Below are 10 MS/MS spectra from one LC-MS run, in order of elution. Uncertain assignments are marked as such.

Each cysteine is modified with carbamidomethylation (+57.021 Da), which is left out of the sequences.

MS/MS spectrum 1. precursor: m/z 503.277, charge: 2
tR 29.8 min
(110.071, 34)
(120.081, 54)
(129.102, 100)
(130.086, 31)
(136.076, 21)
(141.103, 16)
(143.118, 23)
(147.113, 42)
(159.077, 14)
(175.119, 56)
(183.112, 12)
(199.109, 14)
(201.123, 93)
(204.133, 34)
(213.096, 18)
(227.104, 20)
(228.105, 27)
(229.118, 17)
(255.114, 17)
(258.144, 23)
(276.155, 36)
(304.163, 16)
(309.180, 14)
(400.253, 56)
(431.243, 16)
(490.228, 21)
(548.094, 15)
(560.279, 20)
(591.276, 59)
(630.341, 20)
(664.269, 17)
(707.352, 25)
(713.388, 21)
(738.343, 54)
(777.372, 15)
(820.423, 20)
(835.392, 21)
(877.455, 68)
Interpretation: KGLFEQAGR, 0.98
Mods: none
Calculated mass: 1004.5403 Da
Backbone bonds with an ion: 6 of 8
Species: Cupriavidus metallidurans
Precursor neutral mass: 1004.539 Da
Explained peaks: 877.46 y8, 175.12 y1, 120.08 immonium F, 707.35 y6, 820.42 y7, 560.28 y5, 431.24 y4

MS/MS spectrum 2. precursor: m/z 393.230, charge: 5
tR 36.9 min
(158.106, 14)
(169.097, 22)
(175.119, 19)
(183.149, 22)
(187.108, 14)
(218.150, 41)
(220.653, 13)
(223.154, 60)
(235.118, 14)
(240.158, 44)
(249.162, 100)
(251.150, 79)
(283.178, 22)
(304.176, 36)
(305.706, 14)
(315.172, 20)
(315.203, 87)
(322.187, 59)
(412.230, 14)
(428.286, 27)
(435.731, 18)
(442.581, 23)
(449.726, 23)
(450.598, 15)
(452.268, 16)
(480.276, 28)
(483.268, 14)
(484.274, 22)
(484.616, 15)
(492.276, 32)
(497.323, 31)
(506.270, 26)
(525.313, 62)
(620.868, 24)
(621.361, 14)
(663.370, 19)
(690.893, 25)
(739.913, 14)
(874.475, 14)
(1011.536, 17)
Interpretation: no reliable match
Precursor neutral mass: 1961.114 Da

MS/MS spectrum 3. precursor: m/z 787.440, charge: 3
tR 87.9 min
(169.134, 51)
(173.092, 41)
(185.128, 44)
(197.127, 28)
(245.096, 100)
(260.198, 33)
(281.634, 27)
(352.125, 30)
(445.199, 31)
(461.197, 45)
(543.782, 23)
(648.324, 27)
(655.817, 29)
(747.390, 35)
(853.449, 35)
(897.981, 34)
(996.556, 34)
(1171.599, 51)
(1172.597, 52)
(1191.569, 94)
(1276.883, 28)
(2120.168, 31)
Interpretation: unassigned
Precursor neutral mass: 2359.298 Da

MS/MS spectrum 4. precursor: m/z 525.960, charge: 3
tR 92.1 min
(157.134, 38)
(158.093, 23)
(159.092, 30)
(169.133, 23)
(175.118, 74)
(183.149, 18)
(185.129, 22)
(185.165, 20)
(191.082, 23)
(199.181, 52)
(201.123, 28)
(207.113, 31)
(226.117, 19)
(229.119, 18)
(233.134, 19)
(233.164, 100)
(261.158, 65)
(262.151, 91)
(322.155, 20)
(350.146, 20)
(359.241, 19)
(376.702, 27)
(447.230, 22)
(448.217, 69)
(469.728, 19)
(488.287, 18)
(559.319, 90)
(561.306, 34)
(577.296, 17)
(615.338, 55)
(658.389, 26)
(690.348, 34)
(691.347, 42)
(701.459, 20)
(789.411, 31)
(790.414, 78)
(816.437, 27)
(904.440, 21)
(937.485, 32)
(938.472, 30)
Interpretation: FIDAMIAIRGEIAR, 0.50
Precursor neutral mass: 1574.858 Da
Explained peaks: 233.16 a2, 175.12 y1, 261.16 b2, 691.35 b6, 158.09 y1-NH3, 447.23 b4, 359.24 y3, 488.29 y4

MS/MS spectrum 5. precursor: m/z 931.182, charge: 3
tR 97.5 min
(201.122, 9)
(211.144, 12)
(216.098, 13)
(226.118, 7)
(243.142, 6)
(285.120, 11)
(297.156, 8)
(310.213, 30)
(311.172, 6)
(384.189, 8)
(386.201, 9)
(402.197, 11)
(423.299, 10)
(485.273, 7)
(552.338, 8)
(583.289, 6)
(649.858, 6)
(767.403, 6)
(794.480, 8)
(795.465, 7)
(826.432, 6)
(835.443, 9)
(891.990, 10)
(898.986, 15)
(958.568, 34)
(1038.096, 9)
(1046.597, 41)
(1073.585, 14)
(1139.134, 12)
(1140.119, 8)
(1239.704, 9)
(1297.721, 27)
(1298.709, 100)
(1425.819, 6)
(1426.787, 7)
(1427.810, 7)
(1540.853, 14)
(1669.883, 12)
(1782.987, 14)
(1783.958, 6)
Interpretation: unidentified
Precursor neutral mass: 2790.524 Da

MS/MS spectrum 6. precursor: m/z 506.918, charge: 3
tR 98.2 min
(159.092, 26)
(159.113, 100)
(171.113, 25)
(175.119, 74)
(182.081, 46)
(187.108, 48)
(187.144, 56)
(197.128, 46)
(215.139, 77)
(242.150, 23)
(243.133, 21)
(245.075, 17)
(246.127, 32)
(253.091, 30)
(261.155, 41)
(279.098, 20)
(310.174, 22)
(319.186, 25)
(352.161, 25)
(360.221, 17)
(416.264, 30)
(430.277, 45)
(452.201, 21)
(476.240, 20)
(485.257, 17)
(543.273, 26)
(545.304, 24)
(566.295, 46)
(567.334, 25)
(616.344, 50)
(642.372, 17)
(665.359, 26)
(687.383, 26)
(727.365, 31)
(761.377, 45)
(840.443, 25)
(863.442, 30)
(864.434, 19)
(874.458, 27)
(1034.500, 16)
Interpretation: ELLECIWQHYK, 0.75
Precursor neutral mass: 1517.732 Da
Explained peaks: 215.14 a2, 761.38 y5, 874.46 y6, 159.09 immonium W, 310.17 y2, 243.13 b2, 485.26 b4, 1034.50 y7
Probably mixed in: TLVHDVIYDELCHGVVR [z=4] - 175.12 y1, 430.28 y4, 566.30 b5, 567.33 y5, 665.36 b6, 727.37 y6

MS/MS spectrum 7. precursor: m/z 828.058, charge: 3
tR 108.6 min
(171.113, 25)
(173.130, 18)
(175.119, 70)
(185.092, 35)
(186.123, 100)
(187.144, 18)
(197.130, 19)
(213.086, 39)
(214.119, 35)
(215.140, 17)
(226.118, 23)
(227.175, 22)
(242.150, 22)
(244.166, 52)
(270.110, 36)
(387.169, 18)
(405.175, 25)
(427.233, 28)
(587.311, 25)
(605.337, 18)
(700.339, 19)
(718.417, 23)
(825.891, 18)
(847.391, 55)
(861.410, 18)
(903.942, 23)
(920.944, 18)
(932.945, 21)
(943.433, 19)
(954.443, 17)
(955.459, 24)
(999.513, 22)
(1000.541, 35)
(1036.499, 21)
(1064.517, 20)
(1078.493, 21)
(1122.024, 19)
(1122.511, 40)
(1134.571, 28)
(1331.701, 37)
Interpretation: unknown
Precursor neutral mass: 2481.152 Da

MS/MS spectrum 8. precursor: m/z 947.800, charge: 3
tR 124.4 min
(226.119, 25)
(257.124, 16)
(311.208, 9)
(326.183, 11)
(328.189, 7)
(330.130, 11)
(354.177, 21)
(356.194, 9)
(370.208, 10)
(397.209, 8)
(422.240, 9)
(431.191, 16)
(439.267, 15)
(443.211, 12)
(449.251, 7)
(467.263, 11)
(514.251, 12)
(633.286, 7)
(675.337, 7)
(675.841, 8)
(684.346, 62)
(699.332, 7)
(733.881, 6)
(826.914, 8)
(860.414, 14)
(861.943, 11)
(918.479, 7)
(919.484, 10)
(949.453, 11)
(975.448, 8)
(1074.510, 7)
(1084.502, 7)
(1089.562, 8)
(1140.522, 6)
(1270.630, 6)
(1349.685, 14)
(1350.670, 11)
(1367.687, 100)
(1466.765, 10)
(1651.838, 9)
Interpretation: unknown
Precursor neutral mass: 2840.378 Da

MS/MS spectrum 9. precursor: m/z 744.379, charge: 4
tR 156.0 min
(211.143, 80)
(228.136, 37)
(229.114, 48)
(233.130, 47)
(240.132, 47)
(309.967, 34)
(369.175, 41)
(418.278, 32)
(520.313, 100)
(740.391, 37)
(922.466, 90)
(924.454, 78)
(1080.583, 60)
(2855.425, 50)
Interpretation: no peptide assigned
Precursor neutral mass: 2973.487 Da

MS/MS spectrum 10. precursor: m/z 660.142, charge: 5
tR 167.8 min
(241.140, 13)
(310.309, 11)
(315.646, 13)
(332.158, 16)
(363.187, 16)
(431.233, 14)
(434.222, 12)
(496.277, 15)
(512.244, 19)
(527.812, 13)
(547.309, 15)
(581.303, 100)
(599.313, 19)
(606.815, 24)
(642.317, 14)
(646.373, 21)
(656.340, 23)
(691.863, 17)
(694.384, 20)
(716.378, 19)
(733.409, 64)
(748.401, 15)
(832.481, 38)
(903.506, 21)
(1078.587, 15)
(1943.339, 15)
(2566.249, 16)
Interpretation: unassigned
Precursor neutral mass: 3295.674 Da
Part of the spectrum fits: FTTVLESLDAAVSVLATDK [z=3] - 363.19 y3, 434.22 y4, 547.31 y5, 646.37 y6, 733.41 y7, 832.48 y8

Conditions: The sample was prepared from Cupriavidus metallidurans CH34. Experimental condition: medium: Tris-buffered mineral salt medium with sodium gluconate. The sample was digested using trypsin. MS/MS on Orbitrap Exploris 480, fragmentation by HCD.